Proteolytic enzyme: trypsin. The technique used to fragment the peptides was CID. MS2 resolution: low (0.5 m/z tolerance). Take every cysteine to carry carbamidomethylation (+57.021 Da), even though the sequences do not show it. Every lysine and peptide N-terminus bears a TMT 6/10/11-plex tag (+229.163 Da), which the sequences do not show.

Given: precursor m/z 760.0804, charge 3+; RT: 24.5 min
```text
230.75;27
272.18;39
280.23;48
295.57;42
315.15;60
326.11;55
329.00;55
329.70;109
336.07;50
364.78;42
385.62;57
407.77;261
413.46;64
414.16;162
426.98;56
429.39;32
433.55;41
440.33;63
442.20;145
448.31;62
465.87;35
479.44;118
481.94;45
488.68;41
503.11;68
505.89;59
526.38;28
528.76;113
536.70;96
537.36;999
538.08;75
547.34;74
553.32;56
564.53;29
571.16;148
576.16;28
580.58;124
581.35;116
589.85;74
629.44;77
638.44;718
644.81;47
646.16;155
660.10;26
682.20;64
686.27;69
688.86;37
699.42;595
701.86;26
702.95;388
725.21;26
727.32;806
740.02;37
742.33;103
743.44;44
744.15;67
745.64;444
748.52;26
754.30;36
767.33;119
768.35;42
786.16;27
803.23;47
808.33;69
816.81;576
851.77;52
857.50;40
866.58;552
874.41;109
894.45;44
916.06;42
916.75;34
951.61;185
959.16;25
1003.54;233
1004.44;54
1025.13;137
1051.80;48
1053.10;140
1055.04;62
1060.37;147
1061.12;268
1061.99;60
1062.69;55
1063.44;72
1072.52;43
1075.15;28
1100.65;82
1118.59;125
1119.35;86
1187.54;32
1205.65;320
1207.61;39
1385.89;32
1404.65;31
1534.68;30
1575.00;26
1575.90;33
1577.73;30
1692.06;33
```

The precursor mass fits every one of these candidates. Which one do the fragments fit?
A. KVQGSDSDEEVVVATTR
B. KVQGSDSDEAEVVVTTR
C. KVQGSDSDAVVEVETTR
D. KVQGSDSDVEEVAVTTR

A, which is KVQGSDSDEEVVVATTR. Ion matches (b and y): 22 for A, 15 for B, 12 for C and 15 for D.

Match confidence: very high
What each peak is: 537.36 (b6++); 638.44 (b8++); 816.81 (b11++); 866.58 (b12++); 745.64 (y7); 702.95 (b9++); 1205.65 (y11); 407.77 (b3++); 1003.54 (y9); 951.61 (b14++); 1118.59 (y10); 767.33 (b10++); 874.41 (y8); 1100.65 (y10-H2O); 547.34 (y5); 448.31 (y4); 1004.44 (y9 isotope); 916.06 (b13++)